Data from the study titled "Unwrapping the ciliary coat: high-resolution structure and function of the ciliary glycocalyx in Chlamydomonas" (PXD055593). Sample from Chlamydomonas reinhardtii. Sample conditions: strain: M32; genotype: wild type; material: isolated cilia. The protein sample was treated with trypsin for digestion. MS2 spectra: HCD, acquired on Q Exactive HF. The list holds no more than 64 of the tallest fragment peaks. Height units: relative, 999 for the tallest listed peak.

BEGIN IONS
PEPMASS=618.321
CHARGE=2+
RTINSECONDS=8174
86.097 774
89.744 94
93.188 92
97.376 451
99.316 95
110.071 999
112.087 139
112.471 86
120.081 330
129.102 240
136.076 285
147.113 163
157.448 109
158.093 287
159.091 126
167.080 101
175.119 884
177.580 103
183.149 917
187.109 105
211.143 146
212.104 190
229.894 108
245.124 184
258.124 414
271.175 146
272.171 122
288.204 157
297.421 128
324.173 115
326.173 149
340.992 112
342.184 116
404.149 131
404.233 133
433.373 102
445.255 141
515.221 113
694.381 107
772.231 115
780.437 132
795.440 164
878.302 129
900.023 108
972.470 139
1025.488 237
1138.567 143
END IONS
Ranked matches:
1. PLDDTYATAIR, probability 0.99
PTMs: none
Molecular formula: C54H86N14O19
Monoisotopic mass: 1234.6194 Da
Intensity explained: 44%
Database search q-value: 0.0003
Protein: Elongation factor Tu, chloroplastic (CHLRE_12g516200v5, A8JHX9)
Taxon: Chlamydomonas reinhardtii
Observed mass: 1234.627 Da
Peptide ends: one end was not made by the enzyme
Residues the ladder does not order: Y6-A9
Annotated peaks: a2 at 183.149, y1 at 175.119, immonium L/I at 86.097, y1-NH3 at 158.093, immonium Y at 136.076, y9 at 1025.488, y7 at 795.440, y2 at 288.204, b3 at 326.173, y2-NH3 at 271.175, b2 at 211.143, y10 at 1138.567, immonium R-NH3 at 112.087, y6 at 694.381